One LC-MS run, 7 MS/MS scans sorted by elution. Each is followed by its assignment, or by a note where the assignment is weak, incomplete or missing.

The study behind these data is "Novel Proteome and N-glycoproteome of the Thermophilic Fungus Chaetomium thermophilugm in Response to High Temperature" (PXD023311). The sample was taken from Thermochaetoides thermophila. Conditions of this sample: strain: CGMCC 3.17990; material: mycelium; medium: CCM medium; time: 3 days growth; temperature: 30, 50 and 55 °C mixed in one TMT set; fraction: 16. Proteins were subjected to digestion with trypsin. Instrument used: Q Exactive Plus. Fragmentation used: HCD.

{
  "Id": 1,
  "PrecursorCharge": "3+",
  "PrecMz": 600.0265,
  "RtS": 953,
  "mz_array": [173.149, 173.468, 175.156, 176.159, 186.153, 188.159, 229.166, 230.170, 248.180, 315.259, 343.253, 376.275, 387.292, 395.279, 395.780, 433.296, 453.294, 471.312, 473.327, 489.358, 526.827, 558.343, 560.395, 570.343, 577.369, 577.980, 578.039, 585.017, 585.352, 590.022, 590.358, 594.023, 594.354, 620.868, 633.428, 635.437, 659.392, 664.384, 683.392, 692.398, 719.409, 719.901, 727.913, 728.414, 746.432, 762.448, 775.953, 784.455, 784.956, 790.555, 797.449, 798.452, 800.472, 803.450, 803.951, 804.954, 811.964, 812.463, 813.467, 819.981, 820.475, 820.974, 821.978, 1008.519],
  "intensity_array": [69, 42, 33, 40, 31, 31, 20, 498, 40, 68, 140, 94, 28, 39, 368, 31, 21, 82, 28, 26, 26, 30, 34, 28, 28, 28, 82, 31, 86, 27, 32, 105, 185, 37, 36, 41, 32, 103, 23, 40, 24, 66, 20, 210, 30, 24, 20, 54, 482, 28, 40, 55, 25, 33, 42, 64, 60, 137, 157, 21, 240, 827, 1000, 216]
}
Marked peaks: y1 at 376.275 | y3++ at 453.294 | y4++ at 526.827 | y5++ at 570.343 | y6++ at 620.868 | y7++ at 664.384 | y8++ at 728.414 | b1 at 343.253 | b2 at 471.312 | b3 at 558.343 | b4 at 659.392 | y8-H2O++ at 719.409 | y8-NH3++ at 719.901 | a1 at 315.259 | parent-H2O+++ at 594.023 | parent-NH3+++ at 594.354 | whole tag at 230.170
Proposed peptide: (+229.16)-LQSTSFD(+57.02)K(+229.16)K(+229.16)
Chance of being right: 0.75
Next best: other - 0.25
Observed mass: 1797.058 Da

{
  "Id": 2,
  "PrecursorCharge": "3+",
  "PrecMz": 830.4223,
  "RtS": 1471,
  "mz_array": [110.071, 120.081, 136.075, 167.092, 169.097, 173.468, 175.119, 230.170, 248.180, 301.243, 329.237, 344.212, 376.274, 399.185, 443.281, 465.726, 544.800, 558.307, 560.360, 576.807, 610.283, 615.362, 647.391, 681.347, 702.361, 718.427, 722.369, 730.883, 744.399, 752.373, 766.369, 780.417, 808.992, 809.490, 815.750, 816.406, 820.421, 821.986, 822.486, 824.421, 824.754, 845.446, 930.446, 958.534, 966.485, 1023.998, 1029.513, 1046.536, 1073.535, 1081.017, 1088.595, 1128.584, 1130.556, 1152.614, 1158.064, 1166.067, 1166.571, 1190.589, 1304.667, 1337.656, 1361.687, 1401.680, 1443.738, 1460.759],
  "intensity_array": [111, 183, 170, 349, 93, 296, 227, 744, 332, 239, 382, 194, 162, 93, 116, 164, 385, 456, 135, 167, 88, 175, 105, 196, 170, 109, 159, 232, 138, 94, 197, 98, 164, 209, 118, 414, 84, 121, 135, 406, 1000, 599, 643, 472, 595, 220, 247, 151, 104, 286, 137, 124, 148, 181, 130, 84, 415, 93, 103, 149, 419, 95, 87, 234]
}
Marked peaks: y1 at 175.119 | y6 at 615.362 | y7 at 744.399 | y8 at 845.446 | y9 at 958.534 | y10 at 1152.614 | y10++ at 576.807 | y13 at 1443.738 | y13++ at 722.369 | y20++ at 1081.017 | b1 at 329.237 | b8 at 1046.536 | b10 at 1190.589 | b11 at 1337.656 | b12++ at 766.369 | b20++ at 1158.064 | a1 at 301.243 | parent-H2O+++ at 824.421 | parent-NH3+++ at 824.754 | PA internal at 169.097 | imm(H) at 110.071 | imm(F) at 120.081 | whole tag at 230.170
Proposed peptide: (+229.16)-VPAFESADGSFH(+57.02)LTEGQAIAR
Chance of being right: 0.90
Formula: C107[13C]4H170N29[15N]O35
Calculated mass: 2488.2549 Da
Bonds covered: 9 of 20
Observed mass: 2488.245 Da

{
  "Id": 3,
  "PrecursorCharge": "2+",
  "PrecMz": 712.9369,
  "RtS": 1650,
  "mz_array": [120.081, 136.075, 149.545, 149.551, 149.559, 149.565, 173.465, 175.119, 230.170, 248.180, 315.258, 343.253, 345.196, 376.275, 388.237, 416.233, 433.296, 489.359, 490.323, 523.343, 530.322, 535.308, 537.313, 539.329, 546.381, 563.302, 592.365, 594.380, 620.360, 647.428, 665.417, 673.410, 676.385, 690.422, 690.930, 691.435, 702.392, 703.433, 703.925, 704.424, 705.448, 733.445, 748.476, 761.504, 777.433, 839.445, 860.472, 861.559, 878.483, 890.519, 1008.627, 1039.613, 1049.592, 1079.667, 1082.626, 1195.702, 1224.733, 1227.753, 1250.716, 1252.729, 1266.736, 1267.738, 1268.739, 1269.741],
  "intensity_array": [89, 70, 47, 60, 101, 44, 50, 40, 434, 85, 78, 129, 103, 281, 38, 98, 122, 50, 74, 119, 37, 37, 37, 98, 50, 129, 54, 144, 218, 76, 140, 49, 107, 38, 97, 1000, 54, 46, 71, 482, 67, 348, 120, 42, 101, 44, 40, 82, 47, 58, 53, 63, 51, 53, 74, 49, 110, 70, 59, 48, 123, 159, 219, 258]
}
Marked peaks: y1 at 376.275 | y2 at 433.296 | y3 at 546.381 | y4 at 647.428 | y5 at 748.476 | y6 at 861.559 | y7 at 1008.627 | y8 at 1079.667 | b1 at 345.196 | b2 at 416.233 | b3 at 563.302 | b4 at 676.385 | b5 at 777.433 | b6 at 878.483 | b6-H2O at 860.472 | a2 at 388.237 | a3 at 535.308 | imm(F) at 120.081 | whole tag at 230.170
Proposed peptide: (+229.16)-DAFLTTLGK(+229.16) picked at isotope +1
Chance of being right: 0.90
Formula: C60[13C]8H112N12[15N]2O18
Calculated mass: 1422.8488 Da
Bonds covered: 8 of 8
Observed mass: 1423.859 Da (M+1 peak)

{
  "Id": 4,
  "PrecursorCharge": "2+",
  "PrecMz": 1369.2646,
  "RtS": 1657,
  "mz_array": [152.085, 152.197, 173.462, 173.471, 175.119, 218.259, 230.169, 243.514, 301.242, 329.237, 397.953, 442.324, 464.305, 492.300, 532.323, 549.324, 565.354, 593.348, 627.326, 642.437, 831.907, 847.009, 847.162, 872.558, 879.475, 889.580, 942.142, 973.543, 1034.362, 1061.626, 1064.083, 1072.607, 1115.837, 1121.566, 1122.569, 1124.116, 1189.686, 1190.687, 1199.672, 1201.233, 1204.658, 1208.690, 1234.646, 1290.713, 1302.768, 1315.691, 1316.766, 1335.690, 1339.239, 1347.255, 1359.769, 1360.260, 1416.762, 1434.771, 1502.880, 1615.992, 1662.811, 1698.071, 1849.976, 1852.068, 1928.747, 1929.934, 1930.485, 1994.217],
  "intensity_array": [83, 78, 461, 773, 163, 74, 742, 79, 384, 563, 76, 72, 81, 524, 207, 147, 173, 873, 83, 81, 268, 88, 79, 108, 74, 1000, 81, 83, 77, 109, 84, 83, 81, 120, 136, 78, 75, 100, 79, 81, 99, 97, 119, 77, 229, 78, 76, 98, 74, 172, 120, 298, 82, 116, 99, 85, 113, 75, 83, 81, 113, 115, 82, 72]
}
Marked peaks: y1 at 175.119 | y4 at 532.323 | y5 at 889.580 | y7 at 1061.626 | y8 at 1189.686 | y9 at 1302.768 | y11 at 1502.880 | y15++ at 973.543 | y17++ at 1072.607 | y19++ at 1204.658 | b1 at 329.237 | b2 at 492.300 | b3 at 593.348 | b8 at 1121.566 | b9 at 1234.646 | b10 at 1335.690 | b11 at 1434.771 | y5-NH3 at 872.558 | y17-NH3++ at 1064.083 | b11-H2O at 1416.762 | b18-NH3++ at 1199.672 | a1 at 301.242 | a2 at 464.305 | a3 at 565.354 | parent-H2O++ at 1359.769 | parent-NH3++ at 1360.260 | whole tag at 230.169 | b8 13C at 1122.569 | y8 13C at 1190.687
Proposed peptide: (+229.16)-VYTPTSNEITVLQGDK(+229.16)PIFR picked at isotope +1
Chance of being right: 0.99
Formula: C119[13C]8H204N28[15N]2O36
Calculated mass: 2735.5264 Da
Bonds covered: 13 of 19
Observed mass: 2736.515 Da (M+1 peak)

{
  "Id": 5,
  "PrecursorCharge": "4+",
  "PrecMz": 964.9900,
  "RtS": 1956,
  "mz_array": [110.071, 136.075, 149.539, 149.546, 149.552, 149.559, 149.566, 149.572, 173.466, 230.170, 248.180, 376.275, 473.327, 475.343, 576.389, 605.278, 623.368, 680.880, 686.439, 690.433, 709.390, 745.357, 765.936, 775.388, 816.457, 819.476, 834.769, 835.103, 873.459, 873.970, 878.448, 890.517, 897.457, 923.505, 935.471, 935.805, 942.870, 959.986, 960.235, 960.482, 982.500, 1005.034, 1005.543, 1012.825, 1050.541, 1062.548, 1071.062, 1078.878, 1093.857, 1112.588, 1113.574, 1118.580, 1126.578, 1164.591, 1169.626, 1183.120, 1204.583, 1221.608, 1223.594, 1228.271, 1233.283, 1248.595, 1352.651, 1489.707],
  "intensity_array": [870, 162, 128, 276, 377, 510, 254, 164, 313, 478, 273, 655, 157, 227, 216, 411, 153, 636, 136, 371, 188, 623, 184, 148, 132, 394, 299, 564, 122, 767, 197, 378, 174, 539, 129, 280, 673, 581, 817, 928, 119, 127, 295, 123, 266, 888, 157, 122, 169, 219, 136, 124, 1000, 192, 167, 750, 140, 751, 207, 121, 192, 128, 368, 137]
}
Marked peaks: y1 at 376.275 | y2 at 475.343 | y3 at 576.389 | y4 at 690.433 | y5 at 819.476 | y6 at 890.517 | y7 at 1050.541 | y8 at 1164.591 | y9 at 1221.608 | y10 at 1352.651 | y11 at 1489.707 | y11++ at 745.357 | b3 at 605.278 | b5 at 775.388 | b7++ at 623.368 | b8++ at 680.880 | b9++ at 709.390 | b10++ at 765.936 | b11++ at 816.457 | b12++ at 873.970 | b13++ at 923.505 | b14++ at 1005.034 | b15++ at 1062.548 | b16++ at 1126.578 | b17++ at 1183.120 | b18+++ at 834.769 | b19+++ at 878.448 | b20+++ at 897.457 | b21+++ at 935.471 | y9-NH3 at 1204.583 | parent-NH3++++ at 959.986 | imm(H) at 110.071 | imm(Y) at 136.075 | whole tag at 230.170 | b18+++ 13C at 835.103 | b21+++ 13C at 935.805 | parent-NH3++++ 13C at 960.235 | parent-NH3++++ 13C2 at 960.482 | b14++ 13C at 1005.543
Proposed peptide: (+229.16)-MEDGLIK(+229.16)DGLTDVYDQIHMGNC(+57.02)AENTVK(+229.16) picked at isotope +3
Chance of being right: 0.99
Formula: C156[13C]12H272N39[15N]3O54S3
Calculated mass: 3852.9305 Da
Bonds covered: 23 of 27
Observed mass: 3855.931 Da (M+3 peak)

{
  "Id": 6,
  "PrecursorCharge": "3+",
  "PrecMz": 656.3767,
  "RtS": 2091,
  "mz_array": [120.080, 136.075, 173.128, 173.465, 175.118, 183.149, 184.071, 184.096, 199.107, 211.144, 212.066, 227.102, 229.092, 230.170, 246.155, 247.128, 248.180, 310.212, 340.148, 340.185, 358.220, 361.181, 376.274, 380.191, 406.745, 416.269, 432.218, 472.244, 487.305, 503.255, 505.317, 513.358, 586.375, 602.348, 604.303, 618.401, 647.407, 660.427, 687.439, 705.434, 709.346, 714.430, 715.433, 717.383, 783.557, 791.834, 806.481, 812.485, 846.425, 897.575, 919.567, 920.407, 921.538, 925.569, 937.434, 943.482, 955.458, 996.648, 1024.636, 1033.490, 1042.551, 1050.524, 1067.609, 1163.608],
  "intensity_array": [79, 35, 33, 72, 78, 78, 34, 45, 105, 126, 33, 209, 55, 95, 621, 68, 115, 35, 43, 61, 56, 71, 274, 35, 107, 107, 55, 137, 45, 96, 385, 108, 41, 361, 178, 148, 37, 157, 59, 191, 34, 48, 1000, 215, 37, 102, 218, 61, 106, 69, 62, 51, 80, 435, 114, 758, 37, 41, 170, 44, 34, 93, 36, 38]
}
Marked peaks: y1 at 175.118 | y2 at 246.155 | y3 at 361.181 | y4 at 432.218 | y5 at 503.255 | y6 at 604.303 | y7 at 717.383 | y8 at 846.425 | y9 at 943.482 | y9++ at 472.244 | y10 at 1042.551 | b2 at 416.269 | b3 at 602.348 | b4 at 715.433 | b5 at 812.485 | b6 at 925.569 | b7 at 1024.636 | a4 at 687.439 | a6 at 897.575 | LP-CO internal at 183.149 | PE-CO internal at 199.107 | LP internal at 211.144 | PE internal at 227.102 | PLV internal at 310.212 | PEL internal at 340.185 | whole tag at 230.170
Proposed peptide: (+229.16)-SVWLPLVPELTAAN(+0.98)AR
Chance of being right: 0.99
Formula: C88[13C]4H148N21[15N]O25
Calculated mass: 1966.1091 Da
Bonds covered: 14 of 15
Observed mass: 1966.108 Da

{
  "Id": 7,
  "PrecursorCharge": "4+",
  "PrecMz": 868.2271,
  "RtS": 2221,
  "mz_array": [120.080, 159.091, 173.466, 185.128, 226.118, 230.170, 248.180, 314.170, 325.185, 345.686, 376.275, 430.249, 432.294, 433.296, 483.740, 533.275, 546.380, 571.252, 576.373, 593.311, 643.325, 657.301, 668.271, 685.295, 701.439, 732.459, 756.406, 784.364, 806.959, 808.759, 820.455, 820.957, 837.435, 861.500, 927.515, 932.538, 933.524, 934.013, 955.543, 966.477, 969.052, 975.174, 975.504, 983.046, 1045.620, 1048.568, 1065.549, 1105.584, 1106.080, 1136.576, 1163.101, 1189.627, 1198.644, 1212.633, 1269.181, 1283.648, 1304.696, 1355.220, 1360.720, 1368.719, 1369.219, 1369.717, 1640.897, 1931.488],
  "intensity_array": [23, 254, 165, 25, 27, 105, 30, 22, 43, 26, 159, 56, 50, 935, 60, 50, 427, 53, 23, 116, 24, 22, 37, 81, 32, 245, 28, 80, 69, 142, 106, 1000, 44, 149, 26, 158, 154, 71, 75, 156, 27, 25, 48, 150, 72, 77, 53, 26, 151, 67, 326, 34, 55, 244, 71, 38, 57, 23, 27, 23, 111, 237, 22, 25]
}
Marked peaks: y1 at 376.275 | y2 at 433.296 | y3 at 546.380 | y4 at 732.459 | y5 at 861.500 | y6 at 932.538 | y7 at 1045.620 | b2 at 430.249 | b3 at 593.311 | b5 at 837.435 | b6 at 966.477 | b7 at 1065.549 | b8 at 1136.576 | b9 at 1283.648 | b10 at 1640.897 | b10++ at 820.957 | b13++ at 983.046 | b14++ at 1048.568 | b15++ at 1106.080 | b16++ at 1163.101 | b17++ at 1212.633 | b18++ at 1269.181 | b19++ at 1304.696 | b20++ at 1369.219 | LA internal at 185.128 | PQ internal at 226.118 | LAE internal at 314.170 | PQV internal at 325.185 | PQVMD internal at 571.252 | AFK(+229.16) internal at 576.373 | PQVMDN internal at 685.295 | imm(F) at 120.080 | imm(W) at 159.091 | whole tag at 230.170 | b20++ 13C at 1369.717
Proposed peptide: (+229.16)-AEYPFEVAFK(+229.16)PQVMDNVLAEWLGK(+229.16) picked at isotope +1
Chance of being right: 0.99
Formula: C155[13C]12H253N32[15N]3O42S
Calculated mass: 3467.8772 Da
Bonds covered: 19 of 23
Observed mass: 3468.879 Da (M+1 peak)